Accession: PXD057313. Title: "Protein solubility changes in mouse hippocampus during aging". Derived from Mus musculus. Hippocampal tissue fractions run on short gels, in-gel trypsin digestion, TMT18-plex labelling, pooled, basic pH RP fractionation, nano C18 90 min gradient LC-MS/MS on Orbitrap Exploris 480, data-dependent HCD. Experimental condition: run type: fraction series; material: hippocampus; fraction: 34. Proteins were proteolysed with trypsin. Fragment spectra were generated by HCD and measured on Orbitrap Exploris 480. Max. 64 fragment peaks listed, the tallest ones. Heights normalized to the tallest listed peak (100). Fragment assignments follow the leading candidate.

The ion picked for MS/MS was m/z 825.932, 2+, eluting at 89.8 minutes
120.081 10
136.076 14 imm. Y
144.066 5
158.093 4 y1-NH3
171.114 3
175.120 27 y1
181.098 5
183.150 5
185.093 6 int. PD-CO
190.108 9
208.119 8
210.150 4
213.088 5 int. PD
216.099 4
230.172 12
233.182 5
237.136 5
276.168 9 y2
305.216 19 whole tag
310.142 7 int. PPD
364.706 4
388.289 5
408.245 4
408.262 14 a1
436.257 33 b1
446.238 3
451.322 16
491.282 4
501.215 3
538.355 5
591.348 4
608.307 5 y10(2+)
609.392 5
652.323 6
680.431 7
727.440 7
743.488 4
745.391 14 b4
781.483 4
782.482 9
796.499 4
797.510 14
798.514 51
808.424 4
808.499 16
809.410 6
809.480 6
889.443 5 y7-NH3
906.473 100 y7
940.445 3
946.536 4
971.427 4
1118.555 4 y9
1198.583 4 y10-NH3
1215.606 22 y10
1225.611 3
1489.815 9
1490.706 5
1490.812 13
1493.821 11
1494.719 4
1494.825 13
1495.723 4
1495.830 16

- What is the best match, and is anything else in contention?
  (+304.21)-MPPDPYLQETR - very high

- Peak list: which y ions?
  y1, y2, y7, y9 and y10.

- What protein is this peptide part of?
  Proline-rich transmembrane protein 1 (Prrt1, O35449), residues 107 to 117.

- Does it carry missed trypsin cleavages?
  Zero.

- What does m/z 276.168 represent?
  m/z 276.168 is labelled y2, which refers to the last 2 residues (TR), charge 1+.